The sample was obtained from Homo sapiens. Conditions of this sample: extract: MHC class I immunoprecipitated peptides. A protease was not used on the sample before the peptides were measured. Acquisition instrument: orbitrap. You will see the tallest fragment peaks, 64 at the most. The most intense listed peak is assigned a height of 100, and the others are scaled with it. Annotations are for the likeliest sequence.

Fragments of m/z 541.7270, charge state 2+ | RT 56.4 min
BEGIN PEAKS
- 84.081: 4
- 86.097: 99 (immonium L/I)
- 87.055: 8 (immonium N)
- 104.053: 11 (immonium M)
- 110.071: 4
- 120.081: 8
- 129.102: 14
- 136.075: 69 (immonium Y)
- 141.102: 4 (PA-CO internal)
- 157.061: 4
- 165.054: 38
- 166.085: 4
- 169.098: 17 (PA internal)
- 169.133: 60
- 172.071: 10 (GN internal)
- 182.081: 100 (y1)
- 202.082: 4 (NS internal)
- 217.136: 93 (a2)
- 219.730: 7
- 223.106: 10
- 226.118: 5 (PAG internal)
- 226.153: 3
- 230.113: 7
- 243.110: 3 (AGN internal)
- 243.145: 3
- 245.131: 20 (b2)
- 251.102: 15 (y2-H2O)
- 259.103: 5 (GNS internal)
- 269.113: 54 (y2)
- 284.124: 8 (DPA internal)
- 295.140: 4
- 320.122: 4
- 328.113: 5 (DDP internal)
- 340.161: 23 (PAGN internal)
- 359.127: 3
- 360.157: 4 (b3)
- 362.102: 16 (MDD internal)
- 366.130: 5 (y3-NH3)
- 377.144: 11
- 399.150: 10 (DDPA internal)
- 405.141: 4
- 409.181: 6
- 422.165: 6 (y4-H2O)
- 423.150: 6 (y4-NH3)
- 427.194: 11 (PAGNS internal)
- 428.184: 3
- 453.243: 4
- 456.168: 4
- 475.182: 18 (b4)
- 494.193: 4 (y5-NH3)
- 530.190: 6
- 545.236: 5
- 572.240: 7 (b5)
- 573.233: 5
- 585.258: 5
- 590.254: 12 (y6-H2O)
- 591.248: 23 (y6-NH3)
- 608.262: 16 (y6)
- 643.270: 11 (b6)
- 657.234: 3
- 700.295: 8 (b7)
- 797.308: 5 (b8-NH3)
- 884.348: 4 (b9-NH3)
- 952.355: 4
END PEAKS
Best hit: IMDDPAGNSY [0.99]
Calculated mass: 1081.4386 Da
Error: +0.8 ppm
Backbone bonds with an ion: 8 of 9
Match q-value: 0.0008
Protein: Zinc finger protein ZPR1 (ZPR1, O75312)
Residues: 404-413
Taxon: Homo sapiens